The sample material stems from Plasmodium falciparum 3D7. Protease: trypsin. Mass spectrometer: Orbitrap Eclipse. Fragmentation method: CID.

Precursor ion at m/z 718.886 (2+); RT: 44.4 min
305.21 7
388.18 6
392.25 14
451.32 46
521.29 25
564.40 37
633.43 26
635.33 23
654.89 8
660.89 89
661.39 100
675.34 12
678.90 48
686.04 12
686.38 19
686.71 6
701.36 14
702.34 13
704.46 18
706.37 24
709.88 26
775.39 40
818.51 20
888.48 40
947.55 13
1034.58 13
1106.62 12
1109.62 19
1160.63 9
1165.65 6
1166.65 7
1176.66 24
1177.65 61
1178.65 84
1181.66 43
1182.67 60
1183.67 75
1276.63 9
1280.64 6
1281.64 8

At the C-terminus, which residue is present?
The residue is lysine (K).

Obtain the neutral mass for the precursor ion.
It is 1435.757 Da, since (m/z − 1.00728) × 2 gives that value.

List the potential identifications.
[TMTpro]-SENAS[Phospho]LK[TMTpro]
Estimated probability: 0.99
Competing matches: -

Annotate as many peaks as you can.
451.32 (y1); 564.40 (y2); 392.25 (b1); 521.29 (b2); 635.33 (b3); 706.37 (b4); 633.43 (y3-H3PO4); 704.46 (y4-H3PO4); 818.51 (y5-H3PO4); 947.55 (y6-H3PO4); 775.39 (b5-H3PO4); 888.48 (b6-H3PO4); 709.88 (precursor-H2O 2+); 305.21 (cleaved tag)

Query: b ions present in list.
b1, b2, b3 and b4.

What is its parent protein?
Exported lipase 2 (PF3D7_1001600, Q8IK20), residues 306 to 312.

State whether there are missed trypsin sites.
Zero missed sites.

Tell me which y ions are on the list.
y1 and y2.